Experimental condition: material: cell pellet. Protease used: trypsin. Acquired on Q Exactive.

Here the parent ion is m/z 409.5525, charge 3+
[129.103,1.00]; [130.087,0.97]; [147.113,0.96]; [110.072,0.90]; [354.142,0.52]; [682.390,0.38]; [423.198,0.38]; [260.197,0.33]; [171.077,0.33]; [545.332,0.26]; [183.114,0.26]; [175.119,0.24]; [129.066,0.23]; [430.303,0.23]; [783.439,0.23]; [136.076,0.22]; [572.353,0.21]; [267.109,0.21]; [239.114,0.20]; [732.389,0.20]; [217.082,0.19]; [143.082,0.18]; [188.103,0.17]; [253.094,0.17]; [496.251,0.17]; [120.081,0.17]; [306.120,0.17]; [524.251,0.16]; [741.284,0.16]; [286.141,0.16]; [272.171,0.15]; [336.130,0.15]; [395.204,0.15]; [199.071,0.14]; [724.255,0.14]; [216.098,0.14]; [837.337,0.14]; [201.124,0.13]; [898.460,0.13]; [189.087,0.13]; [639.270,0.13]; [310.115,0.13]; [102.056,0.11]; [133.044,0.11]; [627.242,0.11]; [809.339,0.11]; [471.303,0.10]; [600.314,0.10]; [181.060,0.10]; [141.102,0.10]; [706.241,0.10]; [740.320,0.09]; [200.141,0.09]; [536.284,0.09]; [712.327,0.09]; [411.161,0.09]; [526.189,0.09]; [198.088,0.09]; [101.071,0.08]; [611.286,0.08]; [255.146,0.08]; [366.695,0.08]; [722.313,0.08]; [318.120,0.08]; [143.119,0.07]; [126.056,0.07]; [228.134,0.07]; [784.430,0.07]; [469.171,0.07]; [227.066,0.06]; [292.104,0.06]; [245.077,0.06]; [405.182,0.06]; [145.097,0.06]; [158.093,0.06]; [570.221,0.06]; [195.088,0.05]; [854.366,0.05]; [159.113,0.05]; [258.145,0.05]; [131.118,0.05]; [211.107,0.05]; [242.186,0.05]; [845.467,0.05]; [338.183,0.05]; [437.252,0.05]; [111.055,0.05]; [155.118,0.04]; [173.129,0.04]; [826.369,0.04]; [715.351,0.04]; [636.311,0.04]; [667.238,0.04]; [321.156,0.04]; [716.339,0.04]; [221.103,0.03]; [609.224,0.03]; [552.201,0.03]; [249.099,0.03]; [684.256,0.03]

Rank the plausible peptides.
  INTDTHN(deam)GIIK | 99%

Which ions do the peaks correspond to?
147.113,y1
260.197,y2
430.303,y4
545.332,y5
682.390,y6
783.439,y7
898.460,y8
228.134,b2
854.366,b8
129.103,y1-H2O
130.087,y1-NH3
242.186,y2-H2O
211.107,b2-NH3
837.337,b8-NH3
200.141,a2
826.369,a8
286.141,int. N(deam)GI
310.115,int. HN(deam)G
336.130,int. DTH-H2O
354.142,int. DTH
411.161,int. THN(deam)G
423.198,int. HN(deam)GI
469.171,int. DTHN(deam)
110.072,imm H

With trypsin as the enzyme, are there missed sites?
Zero.